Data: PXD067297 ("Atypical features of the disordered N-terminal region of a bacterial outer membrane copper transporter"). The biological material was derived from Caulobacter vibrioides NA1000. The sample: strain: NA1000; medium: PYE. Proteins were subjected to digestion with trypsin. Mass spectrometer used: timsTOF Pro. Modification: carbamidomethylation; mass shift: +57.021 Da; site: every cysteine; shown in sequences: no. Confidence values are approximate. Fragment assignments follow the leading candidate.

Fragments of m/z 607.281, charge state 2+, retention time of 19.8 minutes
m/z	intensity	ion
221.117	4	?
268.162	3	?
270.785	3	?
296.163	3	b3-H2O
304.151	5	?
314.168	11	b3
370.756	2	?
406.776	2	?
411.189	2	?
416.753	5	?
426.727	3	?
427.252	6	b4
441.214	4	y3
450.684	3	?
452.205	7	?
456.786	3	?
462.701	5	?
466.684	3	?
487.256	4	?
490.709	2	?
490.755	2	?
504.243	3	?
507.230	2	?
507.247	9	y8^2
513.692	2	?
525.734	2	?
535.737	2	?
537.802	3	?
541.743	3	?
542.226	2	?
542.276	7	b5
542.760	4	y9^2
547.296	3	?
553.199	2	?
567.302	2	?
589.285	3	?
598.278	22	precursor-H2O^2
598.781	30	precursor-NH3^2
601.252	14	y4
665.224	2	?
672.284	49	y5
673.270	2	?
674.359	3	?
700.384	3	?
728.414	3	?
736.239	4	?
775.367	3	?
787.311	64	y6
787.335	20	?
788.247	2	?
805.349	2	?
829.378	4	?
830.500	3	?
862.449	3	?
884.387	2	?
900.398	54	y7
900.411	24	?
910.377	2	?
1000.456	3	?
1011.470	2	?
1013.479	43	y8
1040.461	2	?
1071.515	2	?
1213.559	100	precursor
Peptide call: EAILDACHER - 0.50; alternatively EAIIDACHER - 0.50